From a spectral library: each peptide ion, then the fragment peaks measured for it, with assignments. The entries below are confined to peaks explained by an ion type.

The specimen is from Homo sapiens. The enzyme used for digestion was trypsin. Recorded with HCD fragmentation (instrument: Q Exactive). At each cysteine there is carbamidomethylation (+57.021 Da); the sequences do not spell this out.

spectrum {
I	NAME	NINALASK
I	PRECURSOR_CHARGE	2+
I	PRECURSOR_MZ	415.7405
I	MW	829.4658
# mz	abundance	annotation
129.104	231	y1-H2O
147.115	184	y1
200.142	999	a2
201.126	102	y4-NH3++
228.138	245	b2
234.147	75	y2
299.175	121	int. INA
305.187	117	y3
370.216	58	int. NALA
418.268	111	y4
489.308	99	y5
603.356	951	y6
}
How sure: very high, 99%

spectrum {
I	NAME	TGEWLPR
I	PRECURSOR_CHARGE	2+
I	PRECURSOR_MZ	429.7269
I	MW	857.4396
# mz	abundance	annotation
102.055	101	E immonium
131.081	179	a2
159.076	525	b2
159.091	112	W immonium
175.118	107	y1
187.071	105	int. GE
255.144	123	y2-NH3
272.170	585	y2
288.118	228	b3
385.254	434	y3
420.722	28	precursor-H2O++
474.200	30	b4
571.332	999	y4
700.377	321	y5
757.394	484	y6
}
How sure: very high, 99%

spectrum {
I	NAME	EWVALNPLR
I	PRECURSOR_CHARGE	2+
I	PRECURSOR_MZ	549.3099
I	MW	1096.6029
# mz	abundance	annotation
171.113	57	int. VA
175.119	138	y1
288.134	179	a2
298.118	214	b2-H2O
316.128	184	b2
385.255	266	y3
397.186	364	b3-H2O
468.224	144	b4-H2O
499.300	427	y4
612.379	444	y5
683.418	999	y6
782.488	533	y7
}
How sure: very high, 99%

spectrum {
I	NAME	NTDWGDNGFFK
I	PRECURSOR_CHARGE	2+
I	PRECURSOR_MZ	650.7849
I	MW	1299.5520
# mz	abundance	annotation
120.081	801	F immonium
129.103	306	y1-H2O
147.113	458	y1
159.092	254	W immonium
188.103	500	a2
198.088	130	b2-H2O
199.073	243	b2-NH3
216.098	833	b2
277.154	418	y2-NH3
331.124	211	b3
612.314	268	y5
784.363	999	y7
970.439	825	y8
1085.462	745	y9
}
How sure: very high, 99%